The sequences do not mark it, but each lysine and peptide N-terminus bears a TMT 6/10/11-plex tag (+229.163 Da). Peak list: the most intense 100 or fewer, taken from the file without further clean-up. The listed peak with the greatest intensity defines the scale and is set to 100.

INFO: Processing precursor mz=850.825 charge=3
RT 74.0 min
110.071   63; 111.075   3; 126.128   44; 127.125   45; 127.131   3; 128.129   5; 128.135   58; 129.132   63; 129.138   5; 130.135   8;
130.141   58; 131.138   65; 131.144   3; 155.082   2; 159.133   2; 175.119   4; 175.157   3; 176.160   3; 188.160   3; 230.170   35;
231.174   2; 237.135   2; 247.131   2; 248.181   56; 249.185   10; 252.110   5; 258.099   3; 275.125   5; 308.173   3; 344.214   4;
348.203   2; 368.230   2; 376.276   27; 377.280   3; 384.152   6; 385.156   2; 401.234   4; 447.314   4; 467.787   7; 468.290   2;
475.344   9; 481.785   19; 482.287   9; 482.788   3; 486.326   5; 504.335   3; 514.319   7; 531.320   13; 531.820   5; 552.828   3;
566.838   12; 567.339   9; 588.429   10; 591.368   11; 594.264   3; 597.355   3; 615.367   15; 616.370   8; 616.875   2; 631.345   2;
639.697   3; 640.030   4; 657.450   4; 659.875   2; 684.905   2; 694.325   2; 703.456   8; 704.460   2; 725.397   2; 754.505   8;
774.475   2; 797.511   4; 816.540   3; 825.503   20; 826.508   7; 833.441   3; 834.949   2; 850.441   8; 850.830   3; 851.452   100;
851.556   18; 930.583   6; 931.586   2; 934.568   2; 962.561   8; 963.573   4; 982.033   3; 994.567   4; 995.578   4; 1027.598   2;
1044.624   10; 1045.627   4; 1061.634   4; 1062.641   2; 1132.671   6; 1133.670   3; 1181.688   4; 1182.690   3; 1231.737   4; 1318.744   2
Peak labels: 376.276 -> y1 +K, 475.344 -> y2 +V, 588.429 -> y3 +I, 703.456 -> y4 +D, 816.540 -> y5 +L, 930.583 -> y6 +N, 1044.624 -> y7 +N, 1181.688 -> y8 +H, 1318.744 -> y9 +H, 659.875 -> y9 2+, 344.214 -> b1 +N, 401.234 -> b2 +G, 514.319 -> b3 +L, 615.367 -> b4 +T, 825.503 -> b6 +PL, 962.561 -> b7 +H, 481.785 -> b7 2+, 1061.634 -> b8 +V, 531.320 -> b8 2+, 1132.671 -> b9 +A, 566.838 -> b9 2+, 1231.737 -> b10 +V, 684.905 -> b11 2+ +H, 1027.598 -> y7-NH3, 597.355 -> b4-H2O, 486.326 -> a3, 797.511 -> a6, 934.568 -> a7, 237.135 -> int(HV), 247.131 -> int(HH-CO), 252.110 -> int(HN), 275.125 -> int(HH), 308.173 -> int(HVA), 348.203 -> int(PLH), 110.071 -> imm. H, 230.170 -> intact tag, 126.128 -> reporter ion, 127.125 -> reporter ion, 127.131 -> reporter ion, 128.129 -> reporter ion, 128.135 -> reporter ion, 129.132 -> reporter ion, 129.138 -> reporter ion, 130.135 -> reporter ion, 130.141 -> reporter ion, 131.138 -> reporter ion, 131.144 -> reporter ion, 111.075 -> imm. H M+1, 231.174 -> intact tag M+1, 377.280 -> y1 M+1, 482.287 -> b7 2+ M+1, 482.788 -> b7 2+ M+2, 531.820 -> b8 2+ M+1, 567.339 -> b9 2+ M+1, 616.370 -> b4 M+1, 704.460 -> y4 M+1, 826.508 -> b6 M+1, 931.586 -> y6 M+1, 1045.627 -> y7 M+1, 1062.641 -> b8 M+1, 1133.670 -> b9 M+1, 1182.690 -> y8 M+1
Suggested sequence: NGLTPLHVAVHHNNLDIVK with an M+1 precursor
Confidence in the match: 90%
Chemical formula: C109[13C]8H191N31[15N]2O30
Intensity explained: 71%

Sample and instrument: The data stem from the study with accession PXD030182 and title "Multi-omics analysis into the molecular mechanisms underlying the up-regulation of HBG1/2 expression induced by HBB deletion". Source organism: Homo sapiens. FASP trypsin digestion, 6-plex TMT labelling, HPLC peptide fractionation, TiO2 phosphopeptide enrichment; nano-LC (EASY-nLC 1000) C18 gradient with formic acid/acetonitrile, Orbitrap Exploris 480, DDA top-15 HCD. The sample: strain: HUDEP2; material: cells; mixed conditions: wild type and HBB knockout. The digestion used trypsin. The technique used to fragment the peptides was HCD.